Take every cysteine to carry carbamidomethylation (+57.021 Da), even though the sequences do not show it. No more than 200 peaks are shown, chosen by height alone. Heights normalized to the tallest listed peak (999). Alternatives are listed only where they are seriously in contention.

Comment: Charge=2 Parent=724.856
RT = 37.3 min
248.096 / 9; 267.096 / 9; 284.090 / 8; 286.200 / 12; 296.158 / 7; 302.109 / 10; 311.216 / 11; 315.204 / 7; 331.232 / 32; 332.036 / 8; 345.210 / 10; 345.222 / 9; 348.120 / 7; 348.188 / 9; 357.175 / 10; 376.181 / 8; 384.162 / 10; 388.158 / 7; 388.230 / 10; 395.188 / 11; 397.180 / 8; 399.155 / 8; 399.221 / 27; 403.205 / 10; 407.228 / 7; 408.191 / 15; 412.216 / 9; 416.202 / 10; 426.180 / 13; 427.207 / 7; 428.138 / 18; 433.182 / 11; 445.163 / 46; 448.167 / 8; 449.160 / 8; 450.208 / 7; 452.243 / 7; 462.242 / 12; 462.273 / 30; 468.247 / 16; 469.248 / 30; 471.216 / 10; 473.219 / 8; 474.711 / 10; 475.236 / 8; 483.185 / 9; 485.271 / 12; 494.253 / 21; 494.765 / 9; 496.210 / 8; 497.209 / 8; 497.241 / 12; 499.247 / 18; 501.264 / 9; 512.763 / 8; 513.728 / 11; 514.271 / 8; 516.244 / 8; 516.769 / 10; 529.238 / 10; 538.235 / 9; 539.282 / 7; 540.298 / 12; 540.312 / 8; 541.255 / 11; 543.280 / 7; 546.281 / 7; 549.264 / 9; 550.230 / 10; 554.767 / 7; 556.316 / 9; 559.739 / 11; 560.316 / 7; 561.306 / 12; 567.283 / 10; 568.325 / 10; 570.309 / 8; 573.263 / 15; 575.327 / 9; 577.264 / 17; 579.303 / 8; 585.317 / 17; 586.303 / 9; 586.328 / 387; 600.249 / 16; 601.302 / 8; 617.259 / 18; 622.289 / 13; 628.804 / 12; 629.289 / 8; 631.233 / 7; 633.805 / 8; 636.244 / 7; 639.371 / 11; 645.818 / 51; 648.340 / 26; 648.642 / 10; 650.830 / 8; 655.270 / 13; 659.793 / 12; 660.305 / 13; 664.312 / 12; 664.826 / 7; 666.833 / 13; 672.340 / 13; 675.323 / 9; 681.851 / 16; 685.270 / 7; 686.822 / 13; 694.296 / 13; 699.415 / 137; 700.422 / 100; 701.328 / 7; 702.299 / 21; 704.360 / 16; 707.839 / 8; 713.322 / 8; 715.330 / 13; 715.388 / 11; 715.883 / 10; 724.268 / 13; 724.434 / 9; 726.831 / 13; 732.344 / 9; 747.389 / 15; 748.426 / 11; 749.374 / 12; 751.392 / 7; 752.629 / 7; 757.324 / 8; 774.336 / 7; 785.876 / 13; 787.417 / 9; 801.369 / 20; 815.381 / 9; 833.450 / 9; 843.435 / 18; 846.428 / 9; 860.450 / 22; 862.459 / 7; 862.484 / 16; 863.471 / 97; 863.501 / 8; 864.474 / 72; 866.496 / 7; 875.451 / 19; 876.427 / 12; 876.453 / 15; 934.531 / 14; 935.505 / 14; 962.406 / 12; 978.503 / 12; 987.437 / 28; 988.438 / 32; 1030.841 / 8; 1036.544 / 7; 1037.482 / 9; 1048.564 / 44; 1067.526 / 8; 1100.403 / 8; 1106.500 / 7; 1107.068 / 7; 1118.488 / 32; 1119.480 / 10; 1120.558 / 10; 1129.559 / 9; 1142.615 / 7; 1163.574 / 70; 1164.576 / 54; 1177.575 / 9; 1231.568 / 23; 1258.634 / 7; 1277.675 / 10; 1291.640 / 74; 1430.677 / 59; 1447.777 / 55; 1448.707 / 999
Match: SANGDKEVGEMIAK
Certainty: 85%
Molecular formula: C59H101N17O23S
Bonds covered: 8 of 13
Protein: Chaperonin GroEL (groEL, B8H163)
Taxon: Caulobacter vibrioides
Precursor neutral mass: 1447.697 Da
Order taken from the database: S1-A2, N3-D5, G9-E10, A13-K14
Ion assignments:
m/z 331.232: y3
m/z 462.273: y4
m/z 648.340: y6
m/z 747.389: y7
m/z 645.818: y12++
m/z 445.163: b5
m/z 573.263: b6
m/z 702.299: b7
m/z 801.369: b8
m/z 987.437: b10
m/z 1118.488: b11
m/z 559.739: b11++
m/z 1231.568: b12
m/z 494.253: y9-NH3++
m/z 672.340: y13-H2O++
m/z 428.138: b5-NH3
m/z 685.270: b7-NH3
m/z 1448.707: precursor
m/z 988.438: b10 iso1

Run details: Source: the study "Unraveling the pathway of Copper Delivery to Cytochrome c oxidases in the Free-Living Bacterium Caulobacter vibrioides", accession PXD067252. The sample comes from Caulobacter vibrioides NA1000. Recorded for this sample: strain: NA1000; material: whole cells. The proteins underwent trypsin digestion. What were the spectra measured on? timsTOF Pro.